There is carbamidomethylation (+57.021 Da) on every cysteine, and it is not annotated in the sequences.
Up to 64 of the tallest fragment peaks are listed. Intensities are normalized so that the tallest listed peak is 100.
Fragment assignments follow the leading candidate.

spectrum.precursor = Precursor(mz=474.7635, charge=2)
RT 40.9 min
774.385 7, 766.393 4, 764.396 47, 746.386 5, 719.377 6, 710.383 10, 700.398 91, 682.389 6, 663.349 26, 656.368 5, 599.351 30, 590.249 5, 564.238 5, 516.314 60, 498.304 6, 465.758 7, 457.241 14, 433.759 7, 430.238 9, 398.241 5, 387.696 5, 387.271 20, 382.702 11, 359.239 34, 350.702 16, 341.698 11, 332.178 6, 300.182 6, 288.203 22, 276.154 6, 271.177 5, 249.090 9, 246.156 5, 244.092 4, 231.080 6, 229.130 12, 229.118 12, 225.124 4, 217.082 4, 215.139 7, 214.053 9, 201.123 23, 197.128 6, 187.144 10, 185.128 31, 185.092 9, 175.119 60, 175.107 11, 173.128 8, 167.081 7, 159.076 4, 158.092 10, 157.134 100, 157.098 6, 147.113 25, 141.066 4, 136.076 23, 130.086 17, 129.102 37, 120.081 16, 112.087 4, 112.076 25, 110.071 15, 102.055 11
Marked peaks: 175.119 is y1 +R; 288.203 is y2 +I; 387.271 is y3 +V; 516.314 is y4 +E; 663.349 is y5 +M(ox); 332.178 is y5²⁺; 764.396 is y6 +T; 382.702 is y6²⁺; 185.128 is b2 +AL; 158.092 is y1-NH3; 271.177 is y2-NH3; 498.304 is y4-H2O; 599.351 is y5-CH4SO; 700.398 is y6-CH4SO; 746.386 is y6-H2O; 350.702 is y6-CH4SO²⁺; 430.238 is y7-H2O²⁺; 157.134 is a2; 465.758 is prec-H2O²⁺; 187.144 is internal LT-CO; 197.128 is internal LT-H2O; 201.123 is internal EV-CO; 215.139 is internal LT; 229.118 is internal EV; 231.080 is internal TM(ox)-H2O; 249.090 is internal TM(ox); 102.055 is imm. E; 112.087 is imm. R-NH3
Best candidate: ALTM(ox)EVIR
Confidence in the match: confident, 99%
Molecular formula: C40H73N11O13S
Theoretical neutral mass: 947.5110 Da
Precursor mass error: +1.5 ppm
Protein: NF-kappa-B inhibitor alpha (NFKBIA, P25963)
Residues: 88-95
Taxon: Homo sapiens
Order not shown by the fragments: A1-L2

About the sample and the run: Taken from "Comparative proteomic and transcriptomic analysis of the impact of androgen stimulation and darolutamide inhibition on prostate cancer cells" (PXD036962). The biological source of the sample is Homo sapiens. Digestion was done with trypsin. Instrument: Q Exactive Plus; fragmentation: HCD.